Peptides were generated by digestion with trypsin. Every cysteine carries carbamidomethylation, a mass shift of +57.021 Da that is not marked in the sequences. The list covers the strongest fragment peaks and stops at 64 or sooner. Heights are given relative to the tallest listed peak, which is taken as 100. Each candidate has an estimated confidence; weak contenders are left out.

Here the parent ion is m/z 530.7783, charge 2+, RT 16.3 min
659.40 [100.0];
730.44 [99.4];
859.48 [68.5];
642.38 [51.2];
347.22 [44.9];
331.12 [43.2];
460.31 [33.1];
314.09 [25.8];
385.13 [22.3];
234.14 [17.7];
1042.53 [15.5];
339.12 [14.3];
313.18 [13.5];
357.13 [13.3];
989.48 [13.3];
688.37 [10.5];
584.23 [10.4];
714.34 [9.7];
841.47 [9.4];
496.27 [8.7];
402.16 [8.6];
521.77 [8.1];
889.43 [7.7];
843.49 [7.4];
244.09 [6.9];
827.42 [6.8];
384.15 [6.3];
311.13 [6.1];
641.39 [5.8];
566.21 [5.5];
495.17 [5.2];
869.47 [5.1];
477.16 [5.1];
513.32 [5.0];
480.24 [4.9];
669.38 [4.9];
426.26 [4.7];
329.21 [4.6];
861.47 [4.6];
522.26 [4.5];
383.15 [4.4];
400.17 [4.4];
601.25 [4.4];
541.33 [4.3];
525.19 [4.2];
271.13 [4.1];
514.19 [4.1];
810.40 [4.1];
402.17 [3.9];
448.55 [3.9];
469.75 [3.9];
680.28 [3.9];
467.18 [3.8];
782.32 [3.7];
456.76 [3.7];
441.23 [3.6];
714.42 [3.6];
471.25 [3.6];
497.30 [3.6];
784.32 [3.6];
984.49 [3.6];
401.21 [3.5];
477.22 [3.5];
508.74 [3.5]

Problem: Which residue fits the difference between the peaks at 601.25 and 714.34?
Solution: Gap of 113.09 observed, consistent with residue mass 113.08 for leucine or isoleucine (L/I).

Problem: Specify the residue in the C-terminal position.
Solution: Lysine (K)

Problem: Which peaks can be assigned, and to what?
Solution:
234.14 → y2
347.22 → y3
460.31 → y4
659.40 → y6
730.44 → y7
859.48 → y8
331.12 → b3
402.16 → b4
601.25 → b6
714.34 → b7
827.42 → b8
641.39 → y6-H2O
642.38 → y6-NH3
841.47 → y8-H2O
314.09 → b3-NH3
384.15 → b4-H2O
385.13 → b4-NH3
584.23 → b6-NH3
810.40 → b8-NH3
521.77 → precursor-H2O++
522.26 → precursor-NH3++
426.26 → int. QAIL

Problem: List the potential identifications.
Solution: SNEAQAILSK
Certainty: firm

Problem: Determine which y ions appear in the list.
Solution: y2, y3, y4, y6, y7 and y8.

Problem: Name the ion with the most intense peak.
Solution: The ion observed at m/z 659.40 is y6. It represents the last 6 residues (QAILSK), charge 1+.